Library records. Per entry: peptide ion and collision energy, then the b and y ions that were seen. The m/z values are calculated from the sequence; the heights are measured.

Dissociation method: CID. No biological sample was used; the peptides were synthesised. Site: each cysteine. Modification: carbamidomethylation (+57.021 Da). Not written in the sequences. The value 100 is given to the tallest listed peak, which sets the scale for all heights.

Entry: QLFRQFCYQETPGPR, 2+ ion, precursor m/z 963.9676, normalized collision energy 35
329.19 11 y3
389.22 5 b3
392.70 5 y7++
426.25 41 y4
474.23 11 y8++
527.29 100 y5
545.32 18 b4
554.25 5 y9++
627.78 5 y10++
636.30 39 b9++
656.34 14 y6
673.38 5 b5
691.81 30 y11++
751.35 7 b11++
769.86 16 y12++
784.39 20 y7
799.87 16 b12++
820.45 16 b6
843.40 64 y13++
876.91 7 b14++
899.94 48 y14++
947.46 84 y8
980.48 2 b7
1107.49 25 y9
1143.54 14 b8
1254.56 27 y10
1271.60 18 b9
1382.62 50 y11
1400.64 100 b10
1501.69 57 b11
1655.76 7 b13

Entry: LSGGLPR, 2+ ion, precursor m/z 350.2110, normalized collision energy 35
201.12 53 b2
272.17 32 y2
293.67 2 y6++
315.17 3 b4
385.26 2 y3
428.25 5 b5
442.28 4 y4
499.30 100 y5
586.33 24 y6

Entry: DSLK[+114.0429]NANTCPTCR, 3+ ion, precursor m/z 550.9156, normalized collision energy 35
175.12 3 y1
203.07 5 b2
267.13 8 y4++
279.65 2 b4++
316.15 3 b3
335.15 1 y2
347.14 7 y5++
372.19 2 b6++
397.67 9 y6++
429.21 4 b7++
436.20 3 y3
454.69 7 y7++
479.73 11 b8++
490.21 6 y8++
533.25 100 y4
558.29 8 b4
559.75 5 b9++
658.80 11 b11++
668.30 28 y10++
672.33 3 b5
693.28 12 y5
724.84 27 y11++
743.37 6 b6
768.36 1 y12++
794.33 4 y6
857.41 5 b7
908.37 2 y7
958.46 2 b8
1118.49 2 b9

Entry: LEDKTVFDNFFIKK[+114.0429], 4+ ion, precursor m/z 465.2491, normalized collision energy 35
243.13 11 b2
251.67 6 y3++
261.16 4 y1
294.16 2 b5++
304.18 2 y6+++
325.21 13 y4++
343.69 1 b6++
358.16 1 b3
389.25 42 y2
391.54 9 y8+++
398.74 5 y5++
417.22 3 b7++
424.56 2 y9+++
455.76 5 y6++
458.25 11 y10+++
474.74 2 b8++
486.26 4 b4
500.95 1 y11+++
502.33 91 y3
513.27 6 y7++
531.76 32 b9++
533.28 7 b13+++
539.29 38 y12+++
582.30 100 y13+++
587.30 17 b5
605.29 54 b10++
636.34 1 y9++
649.40 30 y4
678.83 14 b11++
686.37 6 b6
735.37 1 b12++
796.47 2 y5
948.47 2 b8
1062.51 4 b9
1209.58 1 b10

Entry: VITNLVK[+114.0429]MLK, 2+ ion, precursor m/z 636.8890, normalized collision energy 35
213.16 9 b2
260.20 12 y2
314.21 12 b3
391.24 31 y3
423.27 3 y6++
428.25 13 b4
441.77 9 b7++
480.29 7 y7++
507.29 14 b8++
530.81 100 y8++
541.33 42 b5
563.84 17 b9++
587.35 27 y9++
640.40 6 b6
732.44 62 y5
845.53 28 y6
882.54 22 b7
959.57 23 y7
1013.58 12 b8
1060.62 49 y8
1126.67 30 b9
1173.70 2 y9

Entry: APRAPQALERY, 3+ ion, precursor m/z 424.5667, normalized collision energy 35
169.10 3 b2
182.08 6 y1
247.15 11 b5++
290.66 43 y4++
311.18 72 b6++
325.20 4 b3
326.18 8 y5++
338.18 59 y2
346.70 76 b7++
390.21 1 y6++
396.24 14 b4
403.24 42 b8++
438.73 5 y7++
467.22 95 y3
467.76 21 b9++
474.25 1 y8++
493.29 1 b5
545.81 8 b10++
552.30 24 y9++
580.31 76 y4
600.83 35 y10++
621.35 21 b6
651.35 100 y5
692.38 25 b7
779.40 2 y6

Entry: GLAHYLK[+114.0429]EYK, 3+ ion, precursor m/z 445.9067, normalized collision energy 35
147.11 2 y1
171.11 6 b2
310.18 12 y2
328.18 2 b6++
341.18 2 y4++
379.21 1 b4
397.72 1 y5++
439.22 12 y3
479.26 2 y6++
513.77 9 b8++
542.27 2 b5
547.79 6 y7++
583.30 100 y8++
595.30 5 b9++
639.85 3 y9++
655.36 4 b6
681.36 5 y4
957.50 2 y6

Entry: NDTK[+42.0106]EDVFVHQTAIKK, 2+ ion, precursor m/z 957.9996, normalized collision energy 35
275.21 2 y2
331.12 1 b3
388.29 5 y3
459.33 7 y4
462.78 2 y8++
496.22 10 b8++
501.23 21 b4
536.32 2 y9++
560.38 11 y5
585.85 7 y10++
614.29 12 b10++
630.27 10 b5
643.37 70 y11++
678.31 1 b11++
688.44 15 y6
707.89 9 y12++
728.84 5 b12++
745.30 19 b6
764.36 7 b13++
792.94 16 y13++
820.90 8 b14++
825.49 72 y7
843.46 100 y14++
844.37 34 b7
884.95 14 b15++
900.98 57 y15++
924.56 33 y8
991.44 12 b8
1071.63 63 y9
1090.51 15 b9
1170.70 41 y10
1227.56 24 b10
1285.73 31 y11
1355.62 17 b11
1414.77 23 y12
1456.67 9 b12
1527.71 15 b13
1584.87 7 y13
1640.79 37 b14
1685.92 1 y14
1768.89 8 b15

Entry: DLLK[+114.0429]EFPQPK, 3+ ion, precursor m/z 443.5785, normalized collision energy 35
147.11 5 y1
229.12 25 b2
235.14 12 y4++
244.17 10 y2
292.67 8 b4++
308.68 28 y5++
342.20 15 b3
357.20 19 b5++
372.22 11 y3
373.20 6 y6++
430.73 66 b6++
469.28 81 y4
479.26 3 b7++
494.27 18 y7++
543.28 11 b8++
550.81 100 y8++
584.34 7 b4
591.81 5 b9++
607.35 18 y9++
616.35 19 y5
713.38 8 b5
745.39 6 y6
860.45 2 b6